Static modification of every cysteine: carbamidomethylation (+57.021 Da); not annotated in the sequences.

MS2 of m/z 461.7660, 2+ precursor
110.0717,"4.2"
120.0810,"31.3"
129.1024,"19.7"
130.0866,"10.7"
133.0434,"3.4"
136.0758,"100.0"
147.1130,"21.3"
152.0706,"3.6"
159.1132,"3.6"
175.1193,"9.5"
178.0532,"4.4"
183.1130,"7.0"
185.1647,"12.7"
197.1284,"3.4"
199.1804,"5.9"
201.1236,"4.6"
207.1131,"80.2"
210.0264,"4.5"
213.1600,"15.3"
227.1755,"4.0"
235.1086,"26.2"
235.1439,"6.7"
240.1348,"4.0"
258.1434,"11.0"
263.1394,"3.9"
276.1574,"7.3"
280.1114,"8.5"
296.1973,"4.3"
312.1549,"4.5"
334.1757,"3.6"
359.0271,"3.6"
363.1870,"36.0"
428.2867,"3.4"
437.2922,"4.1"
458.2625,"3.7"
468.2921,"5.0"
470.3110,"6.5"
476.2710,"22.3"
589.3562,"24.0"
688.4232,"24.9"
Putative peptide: AYVLLSEK
How sure: 99%
Monoisotopic mass: 921.5171 Da
Error: +0.3 ppm
Bond coverage: 6 of 7
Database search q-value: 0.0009
Protein: 60 kDa heat shock protein, mitochondrial (Hspd1, P63038)
Protein positions: 242-249
Protein's organism: Mus musculus
Termini: one end was not made by the enzyme
Residues the ladder does not order: A1-Y2
Fragment assignments:
129.1024	y1-H2O
130.0866	y1-NH3
136.0758	immonium Y
147.1130	y1
183.1130	int(LS-H2O)
185.1647	int(VL-CO)
199.1804	int(LL-CO)
201.1236	int(LS)
207.1131	a2
213.1600	int(VL)
227.1755	int(LL)
235.1086	b2
235.1439	int(YV-CO)
258.1434	y2-H2O
263.1394	int(YV)
276.1574	y2
334.1757	b3
363.1870	y3
458.2625	y4-H2O
476.2710	y4
589.3562	y5
688.4232	y6

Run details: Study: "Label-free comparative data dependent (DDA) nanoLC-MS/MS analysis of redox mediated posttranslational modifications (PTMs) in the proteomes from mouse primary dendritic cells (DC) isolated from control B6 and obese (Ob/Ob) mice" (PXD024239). The sample analysed here came from Mus musculus. Digestion of the proteins employed trypsin. The data come from Q Exactive HF.